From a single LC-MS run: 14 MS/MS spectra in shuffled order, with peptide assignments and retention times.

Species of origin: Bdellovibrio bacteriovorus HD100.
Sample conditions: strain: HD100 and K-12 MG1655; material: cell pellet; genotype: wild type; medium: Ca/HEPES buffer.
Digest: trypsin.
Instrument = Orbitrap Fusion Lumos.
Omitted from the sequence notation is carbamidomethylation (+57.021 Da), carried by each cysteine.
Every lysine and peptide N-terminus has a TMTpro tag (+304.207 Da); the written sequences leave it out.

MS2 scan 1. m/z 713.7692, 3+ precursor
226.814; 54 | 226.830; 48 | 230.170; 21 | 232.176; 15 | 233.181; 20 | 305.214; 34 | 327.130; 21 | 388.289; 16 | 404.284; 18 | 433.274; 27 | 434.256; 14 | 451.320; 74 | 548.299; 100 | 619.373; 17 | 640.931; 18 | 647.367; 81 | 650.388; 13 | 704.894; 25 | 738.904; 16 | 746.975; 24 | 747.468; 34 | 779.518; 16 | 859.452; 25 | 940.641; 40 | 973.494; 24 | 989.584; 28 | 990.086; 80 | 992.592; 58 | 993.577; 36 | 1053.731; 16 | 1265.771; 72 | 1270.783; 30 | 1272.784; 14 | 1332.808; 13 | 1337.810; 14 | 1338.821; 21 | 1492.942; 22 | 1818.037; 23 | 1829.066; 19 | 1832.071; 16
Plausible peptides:
1. QDVPDNLIGKK [0.99]
Ion assignments:
305.214 tag ion
327.130 internal PDN
433.274 b1
451.320 y1
548.299 b2
619.373 a3
640.931 y6^2
647.367 b3
746.975 y8^2
859.452 b5
940.641 y3
973.494 b6
1053.731 y4
1492.942 y8
Elution time: 61.3 minutes

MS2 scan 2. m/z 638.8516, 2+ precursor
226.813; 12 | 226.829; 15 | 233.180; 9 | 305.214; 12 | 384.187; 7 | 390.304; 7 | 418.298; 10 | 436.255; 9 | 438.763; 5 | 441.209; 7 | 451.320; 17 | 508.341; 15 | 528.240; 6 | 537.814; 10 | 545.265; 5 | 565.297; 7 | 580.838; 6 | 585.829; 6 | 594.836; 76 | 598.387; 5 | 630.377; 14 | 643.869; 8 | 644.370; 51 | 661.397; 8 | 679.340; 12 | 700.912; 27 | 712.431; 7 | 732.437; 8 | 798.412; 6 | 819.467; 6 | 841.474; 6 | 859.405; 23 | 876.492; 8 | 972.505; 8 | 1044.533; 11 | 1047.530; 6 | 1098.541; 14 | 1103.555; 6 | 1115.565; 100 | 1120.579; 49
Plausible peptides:
1. IGWASGPER [0.99]
Ion assignments:
305.214 tag ion
384.187 y3-17
390.304 a1
418.298 b1
441.209 y4-17
528.240 y5-17
545.265 y5
661.397 b3
732.437 b4
819.467 b5
859.405 y8
876.492 b6
Elution time: 56.7 minutes

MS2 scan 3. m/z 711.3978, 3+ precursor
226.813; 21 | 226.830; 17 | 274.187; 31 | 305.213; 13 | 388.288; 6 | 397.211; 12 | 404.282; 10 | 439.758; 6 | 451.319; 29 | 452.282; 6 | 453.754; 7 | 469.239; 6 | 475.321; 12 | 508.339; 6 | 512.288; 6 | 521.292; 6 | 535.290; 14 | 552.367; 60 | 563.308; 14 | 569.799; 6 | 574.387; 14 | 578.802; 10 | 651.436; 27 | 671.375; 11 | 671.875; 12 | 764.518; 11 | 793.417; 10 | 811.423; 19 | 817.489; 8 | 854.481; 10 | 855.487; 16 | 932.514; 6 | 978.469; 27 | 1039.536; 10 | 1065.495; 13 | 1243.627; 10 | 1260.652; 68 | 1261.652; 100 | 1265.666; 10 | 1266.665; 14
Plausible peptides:
1. SGNFTLDGSGQLVTK [0.99]
Ion assignments:
305.213 tag ion
451.319 y1
552.367 y2
563.308 b3
651.436 y3
764.518 y4
793.417 b5-18
811.423 b5
1039.536 b7
Elution time: 67.8 minutes

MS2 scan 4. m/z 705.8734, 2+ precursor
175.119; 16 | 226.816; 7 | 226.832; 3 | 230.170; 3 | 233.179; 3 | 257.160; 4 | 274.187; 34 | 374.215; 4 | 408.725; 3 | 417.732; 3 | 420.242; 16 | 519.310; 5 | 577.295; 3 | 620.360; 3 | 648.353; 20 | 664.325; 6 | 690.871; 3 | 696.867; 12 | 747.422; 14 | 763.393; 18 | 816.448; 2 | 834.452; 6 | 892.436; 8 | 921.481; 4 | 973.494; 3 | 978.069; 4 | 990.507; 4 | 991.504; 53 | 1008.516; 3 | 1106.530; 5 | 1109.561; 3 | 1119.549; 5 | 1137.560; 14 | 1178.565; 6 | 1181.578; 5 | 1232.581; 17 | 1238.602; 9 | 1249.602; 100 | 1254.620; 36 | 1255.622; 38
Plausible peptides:
1. DVEVSSSEVR [0.99]
Ion assignments:
175.119 y1
257.160 y2-17
274.187 y2
420.242 b1
519.310 b2
577.295 y5
620.360 a3
648.353 b3
664.325 y6
696.867 parent-18^2
747.422 b4
763.393 y7
816.448 b5-18
834.452 b5
892.436 y8
921.481 b6
973.494 y9-18
990.507 b7-18
991.504 y9
1008.516 b7
1109.561 a8
1119.549 b8-18
1137.560 b8
Elution time: 41.5 minutes

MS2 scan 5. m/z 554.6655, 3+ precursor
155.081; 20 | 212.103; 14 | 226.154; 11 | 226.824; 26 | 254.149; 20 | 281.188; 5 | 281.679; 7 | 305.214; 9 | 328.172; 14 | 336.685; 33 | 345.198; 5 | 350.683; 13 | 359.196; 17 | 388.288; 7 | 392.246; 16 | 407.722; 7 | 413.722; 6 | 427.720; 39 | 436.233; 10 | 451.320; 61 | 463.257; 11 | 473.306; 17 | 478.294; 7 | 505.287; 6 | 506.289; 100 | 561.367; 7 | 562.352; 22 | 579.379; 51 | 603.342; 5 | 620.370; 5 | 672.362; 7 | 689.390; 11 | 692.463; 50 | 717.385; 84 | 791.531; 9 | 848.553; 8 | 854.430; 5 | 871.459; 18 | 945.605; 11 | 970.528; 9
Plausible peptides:
1. SNPNPGVLQK [0.99]
Ion assignments:
155.081 internal PG
212.103 internal NP
254.149 internal PGV
281.679 y2-17^2
305.214 tag ion
392.246 b1
451.320 y1
473.306 y6^2
478.294 a2
506.289 b2
561.367 y2-18
562.352 y2-17
579.379 y2
603.342 b3
689.390 a4
692.463 y3
717.385 b4
791.531 y4
848.553 y5
854.430 b6-17
871.459 b6
945.605 y6
970.528 b7
Elution time: 51.0 minutes

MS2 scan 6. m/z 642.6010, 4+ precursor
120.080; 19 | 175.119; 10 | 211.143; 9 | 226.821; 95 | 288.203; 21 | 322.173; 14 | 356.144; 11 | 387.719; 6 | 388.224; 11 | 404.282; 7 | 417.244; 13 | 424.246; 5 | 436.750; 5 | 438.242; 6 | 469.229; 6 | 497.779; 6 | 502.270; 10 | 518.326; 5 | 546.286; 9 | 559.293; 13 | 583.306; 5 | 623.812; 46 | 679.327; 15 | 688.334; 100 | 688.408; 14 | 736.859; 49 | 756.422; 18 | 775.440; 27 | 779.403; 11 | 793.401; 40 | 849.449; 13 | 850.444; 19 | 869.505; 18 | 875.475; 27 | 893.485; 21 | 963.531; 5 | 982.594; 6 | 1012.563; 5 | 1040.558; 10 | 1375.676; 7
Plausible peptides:
1. VFHSPMNEEPLLLIPEELR [0.99]
Ion assignments:
120.080 imm. F
175.119 y1
211.143 internal PL
288.203 y2
322.173 y5^2
356.144 internal EEP
388.224 b4^2
404.282 b1
417.244 y3
436.750 b5^2
469.229 internal EEPL
502.270 b6^2
546.286 y4
559.293 b7^2
623.812 b8^2
679.327 b9-18^2
688.334 b9^2
688.408 b3
736.859 b10^2
756.422 y6
775.440 b4
793.401 b11^2
869.505 y7
982.594 y8
Elution time: 88.9 minutes

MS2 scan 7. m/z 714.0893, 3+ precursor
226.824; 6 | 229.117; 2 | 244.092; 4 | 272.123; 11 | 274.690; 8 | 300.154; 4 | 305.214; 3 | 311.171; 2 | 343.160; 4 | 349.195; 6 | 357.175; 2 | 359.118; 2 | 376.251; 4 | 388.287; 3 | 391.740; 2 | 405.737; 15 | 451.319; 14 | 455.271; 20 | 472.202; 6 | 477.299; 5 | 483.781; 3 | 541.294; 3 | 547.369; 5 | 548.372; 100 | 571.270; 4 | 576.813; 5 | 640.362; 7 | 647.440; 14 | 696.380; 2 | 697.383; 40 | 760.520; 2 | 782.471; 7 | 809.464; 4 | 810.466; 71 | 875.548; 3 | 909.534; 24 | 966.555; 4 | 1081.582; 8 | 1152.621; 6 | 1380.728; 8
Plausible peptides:
1. ATYGIVGDALDIVPK [0.99]
Ion assignments:
229.117 internal LD
244.092 internal GDA
272.123 internal VGD
274.690 y2^2
300.154 internal DAL
305.214 tag ion
343.160 internal VGDA
357.175 internal GDAL
376.251 b1
451.319 y1
477.299 b2
548.372 y2
640.362 b3
647.440 y3
697.383 b4
760.520 y4
782.471 a5
810.466 b5
875.548 y5
909.534 b6
966.555 b7
1081.582 b8
1152.621 b9
1380.728 b11
Elution time: 86.9 minutes

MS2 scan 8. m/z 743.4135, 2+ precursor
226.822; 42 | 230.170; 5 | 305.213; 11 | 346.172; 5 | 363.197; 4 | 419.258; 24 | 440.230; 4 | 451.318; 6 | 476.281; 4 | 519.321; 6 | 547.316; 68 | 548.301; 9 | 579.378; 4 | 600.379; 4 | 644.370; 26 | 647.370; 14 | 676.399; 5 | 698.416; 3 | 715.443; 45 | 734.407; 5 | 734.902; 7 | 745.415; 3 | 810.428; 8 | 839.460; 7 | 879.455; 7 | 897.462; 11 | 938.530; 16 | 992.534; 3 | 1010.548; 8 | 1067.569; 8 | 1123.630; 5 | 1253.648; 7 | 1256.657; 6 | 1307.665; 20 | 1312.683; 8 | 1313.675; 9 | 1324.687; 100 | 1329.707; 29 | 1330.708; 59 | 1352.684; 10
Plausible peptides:
1. NEVYSLISTR [0.99]
Ion assignments:
305.213 tag ion
346.172 y3-17
363.197 y3
419.258 b1
476.281 y4
548.301 b2
647.370 b3
676.399 y6
734.407 parent-18^2
734.902 parent-17^2
810.428 b4
839.460 y7
879.455 b5-18
897.462 b5
938.530 y8
992.534 b6-18
1010.548 b6
1067.569 y9
1123.630 b7
Elution time: 68.7 minutes

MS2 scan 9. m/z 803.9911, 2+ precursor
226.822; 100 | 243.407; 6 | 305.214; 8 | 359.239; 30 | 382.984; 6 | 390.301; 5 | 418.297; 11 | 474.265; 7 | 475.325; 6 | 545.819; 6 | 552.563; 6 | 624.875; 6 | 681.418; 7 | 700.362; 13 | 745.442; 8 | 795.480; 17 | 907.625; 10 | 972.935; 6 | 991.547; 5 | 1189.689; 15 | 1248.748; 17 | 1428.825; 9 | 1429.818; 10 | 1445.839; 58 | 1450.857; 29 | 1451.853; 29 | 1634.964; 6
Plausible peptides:
1. IGKPEDIAR [0.99]
Ion assignments:
305.214 tag ion
359.239 y3
390.301 a1
418.297 b1
474.265 y4
475.325 b2
624.875 b6^2
681.418 b7^2
700.362 y6
795.480 parent-17^2
907.625 b3
1189.689 y8
1248.748 b6
Elution time: 50.6 minutes

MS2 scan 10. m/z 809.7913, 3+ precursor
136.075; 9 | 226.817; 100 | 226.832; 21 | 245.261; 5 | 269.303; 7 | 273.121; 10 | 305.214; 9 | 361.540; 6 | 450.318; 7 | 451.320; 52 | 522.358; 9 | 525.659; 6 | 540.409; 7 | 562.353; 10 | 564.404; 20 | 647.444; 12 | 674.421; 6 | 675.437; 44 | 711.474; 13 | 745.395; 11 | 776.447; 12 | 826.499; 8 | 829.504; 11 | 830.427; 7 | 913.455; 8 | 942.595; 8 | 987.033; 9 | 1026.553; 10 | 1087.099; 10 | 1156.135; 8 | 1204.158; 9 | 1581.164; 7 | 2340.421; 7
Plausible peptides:
1. SLGLPGLTTEQEADFIK [0.99]
Ion assignments:
305.214 tag ion
451.320 y1
562.353 b3
564.404 y2
647.444 a4
675.437 b4
711.474 y3
826.499 y4
829.504 b6
942.595 b7
Elution time: 85.3 minutes

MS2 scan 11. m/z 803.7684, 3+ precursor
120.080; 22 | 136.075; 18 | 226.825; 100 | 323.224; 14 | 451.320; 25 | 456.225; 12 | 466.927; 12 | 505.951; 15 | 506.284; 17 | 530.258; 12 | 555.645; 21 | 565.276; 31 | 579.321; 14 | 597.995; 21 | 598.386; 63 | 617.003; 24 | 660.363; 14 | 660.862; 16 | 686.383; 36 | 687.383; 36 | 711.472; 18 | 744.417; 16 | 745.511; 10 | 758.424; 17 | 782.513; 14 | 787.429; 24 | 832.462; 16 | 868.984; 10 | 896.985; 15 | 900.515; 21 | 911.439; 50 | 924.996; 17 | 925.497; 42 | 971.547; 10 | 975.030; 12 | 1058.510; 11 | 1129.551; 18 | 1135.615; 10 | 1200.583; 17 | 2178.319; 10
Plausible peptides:
1. NFSEEFAALQDAAIFK [0.99]
Ion assignments:
120.080 imm. F
451.320 y1
598.386 y2
711.472 y3
782.513 y4
911.439 b5
1058.510 b6
1129.551 b7
1200.583 b8
Elution time: 90.4 minutes

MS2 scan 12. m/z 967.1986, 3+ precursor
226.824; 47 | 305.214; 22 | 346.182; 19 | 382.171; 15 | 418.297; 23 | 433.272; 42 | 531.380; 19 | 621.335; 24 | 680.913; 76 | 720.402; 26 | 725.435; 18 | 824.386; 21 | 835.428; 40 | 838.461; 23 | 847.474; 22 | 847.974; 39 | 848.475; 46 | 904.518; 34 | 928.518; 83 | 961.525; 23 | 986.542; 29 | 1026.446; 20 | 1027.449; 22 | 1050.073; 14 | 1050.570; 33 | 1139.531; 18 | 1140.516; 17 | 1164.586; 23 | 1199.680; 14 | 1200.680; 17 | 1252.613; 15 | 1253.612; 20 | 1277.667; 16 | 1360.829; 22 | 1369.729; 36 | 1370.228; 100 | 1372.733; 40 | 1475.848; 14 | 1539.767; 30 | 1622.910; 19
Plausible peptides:
1. QGMVDESLLFDKPATSLIGNR [0.99]
Ion assignments:
305.214 tag ion
346.182 y3
433.272 b1
621.335 b3
680.913 y10^2
720.402 b4
835.428 b5
928.518 y9
961.525 parent-17^3
986.542 b12^2
1164.586 b8
1277.667 b9
1360.829 y10
1475.848 y11
1539.767 b11
1622.910 y12
Another precursor seems to contribute: ILPSKDGEMNIYEPTNSIIISDYGSNIDR [z=4] - b2 531.380, y7 824.386, y9 1026.446, y10 1139.531, y11 1252.613
Elution time: 83.4 minutes

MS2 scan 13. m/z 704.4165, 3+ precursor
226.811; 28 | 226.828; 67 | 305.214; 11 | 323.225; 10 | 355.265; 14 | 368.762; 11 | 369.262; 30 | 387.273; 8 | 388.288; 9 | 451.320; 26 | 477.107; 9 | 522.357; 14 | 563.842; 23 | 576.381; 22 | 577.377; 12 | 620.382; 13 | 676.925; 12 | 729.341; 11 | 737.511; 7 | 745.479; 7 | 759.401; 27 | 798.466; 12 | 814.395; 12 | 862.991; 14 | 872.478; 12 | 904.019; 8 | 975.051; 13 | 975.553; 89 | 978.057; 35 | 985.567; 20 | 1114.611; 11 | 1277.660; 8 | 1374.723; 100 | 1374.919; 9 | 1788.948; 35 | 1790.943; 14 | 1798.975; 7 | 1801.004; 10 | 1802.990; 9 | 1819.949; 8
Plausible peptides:
1. KPYELLGGEEVLR [0.99]
Ion assignments:
305.214 tag ion
369.262 b1^2
387.273 y3
563.842 b4^2
620.382 b5^2
676.925 b6^2
737.511 b1
759.401 y7
798.466 b9^2
862.991 b10^2
872.478 y8
904.019 b11-17^2
985.567 y9
1114.611 y10
1277.660 y11
1374.723 y12
Elution time: 72.8 minutes

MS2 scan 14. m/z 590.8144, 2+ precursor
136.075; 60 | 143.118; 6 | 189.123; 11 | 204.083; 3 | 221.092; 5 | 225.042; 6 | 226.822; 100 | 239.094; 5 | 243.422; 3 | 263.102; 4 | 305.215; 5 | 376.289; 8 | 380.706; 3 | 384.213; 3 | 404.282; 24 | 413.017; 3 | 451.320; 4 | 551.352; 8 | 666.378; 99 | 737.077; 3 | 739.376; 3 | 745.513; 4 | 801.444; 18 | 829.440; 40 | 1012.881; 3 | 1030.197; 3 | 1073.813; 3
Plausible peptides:
1. VFDYYGL [0.95]
Ion assignments:
136.075 imm. Y
189.123 y2
221.092 internal YG
263.102 internal FD
305.215 tag ion
376.289 a1
404.282 b1
551.352 b2
666.378 b3
801.444 a4
829.440 b4
Elution time: 88.2 minutes